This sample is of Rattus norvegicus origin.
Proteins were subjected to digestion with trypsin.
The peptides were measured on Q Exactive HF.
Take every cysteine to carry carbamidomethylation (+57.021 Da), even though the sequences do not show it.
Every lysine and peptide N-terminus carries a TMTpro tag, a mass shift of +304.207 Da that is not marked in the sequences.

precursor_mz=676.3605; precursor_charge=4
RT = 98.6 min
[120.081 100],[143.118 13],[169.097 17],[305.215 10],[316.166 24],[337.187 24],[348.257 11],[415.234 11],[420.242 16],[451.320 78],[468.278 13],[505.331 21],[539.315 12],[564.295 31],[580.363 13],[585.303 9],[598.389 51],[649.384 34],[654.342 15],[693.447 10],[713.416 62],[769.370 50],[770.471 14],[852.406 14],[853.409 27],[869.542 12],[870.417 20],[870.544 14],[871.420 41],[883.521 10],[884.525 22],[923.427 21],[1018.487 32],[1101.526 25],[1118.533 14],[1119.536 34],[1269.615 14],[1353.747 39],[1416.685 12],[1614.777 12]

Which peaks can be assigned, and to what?
451.320	y1 +K
598.389	y2 +F
713.416	y3 +D
883.521	y5 +GI
468.278	b1 +Y
539.315	b2 +A
654.342	b3 +D
769.370	b4 +D
870.417	b5 +T
1118.533	b7 +FT
852.406	b5-H2O
169.097	internal-PA
316.166	internal-PAF
415.234	internal-PAFV
120.081	F immonium
305.215	whole tag

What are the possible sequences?
YADDTFTPAFVSTVGIDFK
Confidence: confident, 99%